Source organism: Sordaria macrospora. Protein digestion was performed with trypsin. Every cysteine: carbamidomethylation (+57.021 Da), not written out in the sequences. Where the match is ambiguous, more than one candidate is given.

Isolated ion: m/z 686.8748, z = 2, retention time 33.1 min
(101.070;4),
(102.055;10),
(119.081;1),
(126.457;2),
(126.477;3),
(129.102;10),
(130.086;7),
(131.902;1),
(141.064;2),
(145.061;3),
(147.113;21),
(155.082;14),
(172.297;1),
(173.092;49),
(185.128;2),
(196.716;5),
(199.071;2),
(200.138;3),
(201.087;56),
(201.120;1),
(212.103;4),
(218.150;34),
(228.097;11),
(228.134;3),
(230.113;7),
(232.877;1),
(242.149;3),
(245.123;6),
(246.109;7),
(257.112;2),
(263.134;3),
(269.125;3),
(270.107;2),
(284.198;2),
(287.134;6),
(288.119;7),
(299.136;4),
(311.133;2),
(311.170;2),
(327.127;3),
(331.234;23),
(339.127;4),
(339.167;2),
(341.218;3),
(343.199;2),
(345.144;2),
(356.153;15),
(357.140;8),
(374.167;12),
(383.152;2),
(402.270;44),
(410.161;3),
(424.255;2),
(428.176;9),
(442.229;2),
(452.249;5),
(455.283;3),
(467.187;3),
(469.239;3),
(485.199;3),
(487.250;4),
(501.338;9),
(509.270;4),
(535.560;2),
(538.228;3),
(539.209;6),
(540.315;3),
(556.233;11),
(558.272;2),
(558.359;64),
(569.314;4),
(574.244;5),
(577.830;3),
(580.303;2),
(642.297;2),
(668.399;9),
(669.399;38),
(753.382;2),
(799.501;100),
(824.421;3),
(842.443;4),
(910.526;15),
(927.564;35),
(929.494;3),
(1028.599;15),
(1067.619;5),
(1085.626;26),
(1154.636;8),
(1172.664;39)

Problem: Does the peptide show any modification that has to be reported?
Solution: No modifications to list.

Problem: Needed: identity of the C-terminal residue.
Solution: Lysine (K).

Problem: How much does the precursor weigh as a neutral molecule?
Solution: Computed: 1371.735 Da. Method: (m/z − 1.00728) × 2.

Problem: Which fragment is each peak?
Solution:
Q immonium 101.070
E immonium 102.055
y1-H2O 129.102
y1-NH3 130.086
int(SG) 145.061
y1 147.113
a2 173.092
int(AL) 185.128
y2-H2O 200.138
b2 201.087
y2-NH3 201.120
int(TQ-H2O) 212.103
y2 218.150
int(SGT-H2O) 228.097
int(GVA) 228.134
int(TQ) 230.113
int(QI) 242.149
int(SGT) 246.109
int(GTQ-H2O) 269.125
b3-H2O 270.107
int(VAL) 284.198
int(GTQ) 287.134
b3 288.119
b4-H2O 327.127
y3 331.234
int(GVAL) 341.218
int(TQI) 343.199
int(SGTQ) 374.167
y4 402.270
b5-H2O 428.176
y5 501.338
b6-H2O 556.233
y6 558.359
b6 574.244
y12-H2O^2 577.830
y8 799.501
y9-NH3 910.526
y9 927.564
y10 1028.599
y11-H2O 1067.619
y11 1085.626
y12 1172.664

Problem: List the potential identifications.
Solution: AESGTQIQGVALAK
Match probability: 0.99

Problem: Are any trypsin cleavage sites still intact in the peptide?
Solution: No.